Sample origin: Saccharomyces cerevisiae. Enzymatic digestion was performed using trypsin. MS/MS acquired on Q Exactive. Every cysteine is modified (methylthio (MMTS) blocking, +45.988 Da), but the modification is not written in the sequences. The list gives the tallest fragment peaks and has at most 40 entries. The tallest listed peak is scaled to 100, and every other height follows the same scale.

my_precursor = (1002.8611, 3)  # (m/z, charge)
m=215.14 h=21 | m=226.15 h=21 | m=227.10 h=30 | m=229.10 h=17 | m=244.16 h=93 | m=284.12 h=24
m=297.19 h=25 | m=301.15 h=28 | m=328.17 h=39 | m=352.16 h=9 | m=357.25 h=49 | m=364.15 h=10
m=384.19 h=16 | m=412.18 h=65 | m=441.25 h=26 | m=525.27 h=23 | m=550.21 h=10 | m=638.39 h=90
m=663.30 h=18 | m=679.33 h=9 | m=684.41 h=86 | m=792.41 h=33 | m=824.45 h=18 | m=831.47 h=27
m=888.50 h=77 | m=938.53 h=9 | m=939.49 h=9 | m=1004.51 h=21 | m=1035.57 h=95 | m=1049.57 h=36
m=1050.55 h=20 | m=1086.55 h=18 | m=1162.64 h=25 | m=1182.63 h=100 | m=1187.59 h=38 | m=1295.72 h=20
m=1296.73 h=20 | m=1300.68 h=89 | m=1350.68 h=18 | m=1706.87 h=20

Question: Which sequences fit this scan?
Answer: ITFDGEPAKLDLPEGQLFFGFPMVLPK
Assignment confidence: confident

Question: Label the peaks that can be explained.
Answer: 244.16 y2, 357.25 y3, 684.41 y6, 831.47 y7, 888.50 y8, 1035.57 y9, 1182.63 y10, 1295.72 y11, 1706.87 y15, 215.14 b2, 663.30 b6, 1187.59 b11, 1300.68 b12, 792.41 b15(2+), 226.15 y2-H2O, 227.10 EP internal, 229.10 PM internal, 284.12 GEP internal, 297.19 PAK internal, 328.17 PMV internal, 352.16 FFG internal, 364.15 TFD internal, 412.18 PEGQ internal, 441.25 PMVL internal, 638.39 PAKLDL internal, 1296.73 y11 13C

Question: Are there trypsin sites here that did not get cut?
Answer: The sequence shows 1: after K9.

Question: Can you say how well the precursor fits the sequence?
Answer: Since the calculated m/z is 1002.8610, the error works out to +0.1 ppm.